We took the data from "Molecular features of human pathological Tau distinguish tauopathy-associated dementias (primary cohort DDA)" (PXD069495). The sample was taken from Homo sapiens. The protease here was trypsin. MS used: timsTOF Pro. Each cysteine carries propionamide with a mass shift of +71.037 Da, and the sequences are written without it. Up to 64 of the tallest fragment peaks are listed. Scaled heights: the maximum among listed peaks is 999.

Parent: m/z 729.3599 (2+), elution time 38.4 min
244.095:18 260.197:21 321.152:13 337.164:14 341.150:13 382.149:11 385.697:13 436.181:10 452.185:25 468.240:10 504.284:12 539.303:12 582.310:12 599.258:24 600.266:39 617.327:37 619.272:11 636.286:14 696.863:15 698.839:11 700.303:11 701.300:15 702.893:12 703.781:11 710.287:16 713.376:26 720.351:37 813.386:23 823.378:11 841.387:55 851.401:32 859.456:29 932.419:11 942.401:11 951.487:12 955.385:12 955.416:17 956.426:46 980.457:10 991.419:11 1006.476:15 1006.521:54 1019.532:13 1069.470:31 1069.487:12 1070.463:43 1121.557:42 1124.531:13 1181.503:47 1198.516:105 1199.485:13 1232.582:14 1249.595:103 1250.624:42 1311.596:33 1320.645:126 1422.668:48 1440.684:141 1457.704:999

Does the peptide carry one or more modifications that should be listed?
Nope.

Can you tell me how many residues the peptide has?
12 residues in total.

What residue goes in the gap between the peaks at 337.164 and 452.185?
Peak-to-peak difference 115.021; matches aspartate (D), residue mass 115.027.

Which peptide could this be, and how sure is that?
  HAQDFELNNELK 0.99

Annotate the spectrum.
260.197 -> y2 | 617.327 -> y5 | 859.456 -> y7 | 1006.521 -> y8 | 1121.557 -> y9 | 1249.595 -> y10 | 1320.645 -> y11 | 337.164 -> b3 | 452.185 -> b4 | 599.258 -> b5 | 841.387 -> b7 | 955.416 -> b8 | 1069.470 -> b9 | 1198.516 -> b10 | 1311.596 -> b11 | 713.376 -> y6-NH3 | 1232.582 -> y10-NH3 | 710.287 -> b6-H2O | 823.378 -> b7-H2O | 813.386 -> a7 | 720.351 -> p-H2O 2+ | 1457.704 -> p

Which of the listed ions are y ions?
y2, y5, y7, y8, y9, y10 and y11.